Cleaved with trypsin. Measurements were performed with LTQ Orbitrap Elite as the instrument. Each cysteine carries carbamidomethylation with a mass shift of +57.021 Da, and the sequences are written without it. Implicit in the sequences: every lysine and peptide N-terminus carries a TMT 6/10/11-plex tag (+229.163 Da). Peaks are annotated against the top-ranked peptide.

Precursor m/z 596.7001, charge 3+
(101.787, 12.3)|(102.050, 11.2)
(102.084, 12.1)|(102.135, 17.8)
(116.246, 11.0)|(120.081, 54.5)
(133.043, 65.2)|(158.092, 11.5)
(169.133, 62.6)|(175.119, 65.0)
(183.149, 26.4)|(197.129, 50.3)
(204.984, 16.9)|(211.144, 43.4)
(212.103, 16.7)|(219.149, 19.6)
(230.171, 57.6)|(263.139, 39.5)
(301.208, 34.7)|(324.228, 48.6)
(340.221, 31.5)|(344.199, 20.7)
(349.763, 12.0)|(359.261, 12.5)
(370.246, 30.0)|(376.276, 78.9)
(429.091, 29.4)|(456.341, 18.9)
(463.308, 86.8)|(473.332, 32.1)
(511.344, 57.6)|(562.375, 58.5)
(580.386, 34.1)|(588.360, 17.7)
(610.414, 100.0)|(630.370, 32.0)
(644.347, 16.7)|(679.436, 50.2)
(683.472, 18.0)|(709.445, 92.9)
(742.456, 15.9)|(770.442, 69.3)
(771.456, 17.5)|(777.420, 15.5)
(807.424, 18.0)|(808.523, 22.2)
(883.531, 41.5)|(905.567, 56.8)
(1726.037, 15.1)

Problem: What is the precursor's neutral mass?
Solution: 1787.078 Da, found by subtracting 1.00728 from the m/z and multiplying the difference by 3.

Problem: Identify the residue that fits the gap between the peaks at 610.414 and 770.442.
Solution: For a gap of 160.028, the match is cysteine (C) with carbamidomethylation, with residue mass 160.031.

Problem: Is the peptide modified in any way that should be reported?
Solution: No, nothing to report.

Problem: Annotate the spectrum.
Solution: 376.276: y1 +K, 463.308: y2 +S, 562.375: y3 +V, 709.445: y4 +F, 905.567: y6 +PV, 301.208: b1 +A, 511.344: b3 +PL, 610.414: b4 +V, 770.442: b5 +C, 883.531: b6 +L, 630.370: y9-H2O^2, 169.133: int(PV-CO), 183.149: int(PL-CO), 197.129: int(PV), 211.144: int(PL), 344.199: int(PVF), 120.081: immonium F, 133.043: immonium C(cam), 230.171: whole tag

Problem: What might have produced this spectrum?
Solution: APLVCLPVFVSK
Probability: 0.99
Other candidates: nothing close

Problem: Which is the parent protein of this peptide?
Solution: Ester hydrolase C11orf54 homolog (Q5U2Q3), residues 245 to 256; it is shared, with other genes numbering 1.

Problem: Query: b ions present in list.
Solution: b1, b3, b4, b5 and b6.

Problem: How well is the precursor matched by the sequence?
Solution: Against the calculated m/z of 596.7001, the error is 0.0 ppm.

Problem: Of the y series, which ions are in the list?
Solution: y1, y2, y3, y4 and y6.